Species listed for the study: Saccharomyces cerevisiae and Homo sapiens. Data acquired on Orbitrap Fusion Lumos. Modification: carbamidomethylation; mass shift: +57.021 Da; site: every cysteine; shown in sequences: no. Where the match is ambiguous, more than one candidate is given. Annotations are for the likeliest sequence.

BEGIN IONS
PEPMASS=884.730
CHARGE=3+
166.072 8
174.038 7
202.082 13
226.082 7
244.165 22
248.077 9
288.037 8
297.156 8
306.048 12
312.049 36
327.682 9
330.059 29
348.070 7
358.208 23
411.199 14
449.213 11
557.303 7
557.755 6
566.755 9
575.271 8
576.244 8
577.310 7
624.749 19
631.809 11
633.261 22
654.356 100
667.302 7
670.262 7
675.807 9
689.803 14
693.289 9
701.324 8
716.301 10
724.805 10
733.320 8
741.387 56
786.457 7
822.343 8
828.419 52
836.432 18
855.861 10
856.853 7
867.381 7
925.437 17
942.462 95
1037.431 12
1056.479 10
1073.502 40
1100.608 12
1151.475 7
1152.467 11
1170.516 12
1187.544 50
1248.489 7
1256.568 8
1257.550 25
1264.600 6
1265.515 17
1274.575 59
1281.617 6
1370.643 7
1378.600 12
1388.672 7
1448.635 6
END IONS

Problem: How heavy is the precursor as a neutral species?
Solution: 2651.168 Da. Working: subtract the proton mass 1.00728 from the m/z, then multiply by 3.

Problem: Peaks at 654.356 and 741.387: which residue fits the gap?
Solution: The distance between the peaks is 87.031, which fits the residue mass of serine (S), 87.032.

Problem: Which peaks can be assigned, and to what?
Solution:
- 244.165: y2
- 358.208: y3
- 557.303: y5
- 654.356: y6
- 327.682: y6^2
- 741.387: y7
- 828.419: y8
- 942.462: y9
- 1073.502: y10
- 1187.544: y11
- 1274.575: y12
- 202.082: b3
- 693.289: b7
- 822.343: b8
- 1037.431: b10
- 1151.475: b11
- 576.244: b11^2
- 1265.515: b12
- 633.261: b12^2
- 1378.600: b13
- 689.803: b13^2
- 733.320: b14^2
- 855.861: b16^2
- 925.437: y9-17
- 1056.479: y10-17
- 1170.516: y11-17
- 1256.568: y12-18
- 1257.550: y12-17
- 1370.643: y13-17
- 1248.489: b12-17
- 624.749: b12-17^2
- 724.805: b14-17^2
- 297.156: internal-PAQ
- 411.199: internal-PAQN

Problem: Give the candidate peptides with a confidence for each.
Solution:
#1 GGSS[+79.9663]PVKETNNNLSNMNSSPAQNPK - 95%

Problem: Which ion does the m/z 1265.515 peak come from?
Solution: m/z 1265.515 is due to b12, that is, the first 12 residues (GGSSPVKETNNN), charge 1+.